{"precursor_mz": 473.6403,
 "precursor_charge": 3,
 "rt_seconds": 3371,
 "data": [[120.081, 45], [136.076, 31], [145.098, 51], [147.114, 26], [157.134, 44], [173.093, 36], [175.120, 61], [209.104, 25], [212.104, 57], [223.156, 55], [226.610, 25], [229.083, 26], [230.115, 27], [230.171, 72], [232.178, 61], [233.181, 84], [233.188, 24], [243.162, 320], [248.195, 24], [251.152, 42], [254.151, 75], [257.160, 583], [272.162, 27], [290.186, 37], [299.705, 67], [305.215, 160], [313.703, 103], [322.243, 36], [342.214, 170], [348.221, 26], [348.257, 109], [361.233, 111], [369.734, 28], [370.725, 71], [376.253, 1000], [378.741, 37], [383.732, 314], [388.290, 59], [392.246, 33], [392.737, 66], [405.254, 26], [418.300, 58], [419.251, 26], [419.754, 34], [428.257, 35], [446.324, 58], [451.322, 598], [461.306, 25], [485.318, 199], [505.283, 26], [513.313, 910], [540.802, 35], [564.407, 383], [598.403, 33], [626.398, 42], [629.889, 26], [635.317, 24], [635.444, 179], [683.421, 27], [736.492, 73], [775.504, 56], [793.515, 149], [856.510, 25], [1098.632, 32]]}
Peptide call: [TMTpro]-AHLGTALK[TMTpro]
ID confidence: confident, 99%
Mods: a TMTpro tag on the N-terminus and a TMTpro tag on K8 | Elemental formula: C52[13C]14H113N13[15N]4O16 | Intensity explained: 76% | Backbone bonds with an ion: 7 of 7 | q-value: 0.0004 | Taxon: Mus musculus
Fragment matches: 376.253 b1 | 513.313 b2 | 451.322 y1 | 257.160 b2++ | 564.407 y2 | 383.732 b5-H2O++ | 485.318 a2 | 635.444 y3 | 342.214 b4++ | 305.215 tag ion | 793.515 y5 | 348.257 a1 | 313.703 b3++ | 254.151 internal-LGT-H2O | 736.492 y4 | 392.737 b5++ | 212.104 internal-GTA-H2O | 775.504 y5-H2O | 223.156 internal-HL-CO | 145.098 internal-TA-CO | 251.152 internal-HL | 626.398 b3 | 173.093 internal-TA | 428.257 b6++ | 598.403 a3 | 272.162 internal-LGT | 230.115 internal-GTA | 683.421 b4 | 419.251 b6-H2O++

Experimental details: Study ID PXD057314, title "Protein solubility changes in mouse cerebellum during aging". In terms of species, the sample is from Mus musculus. The sample: run type: fraction series; material: cerebellum; fraction: 20. The digest was prepared with trypsin. Instrument used: Orbitrap Exploris 480. Fragmentation used: HCD.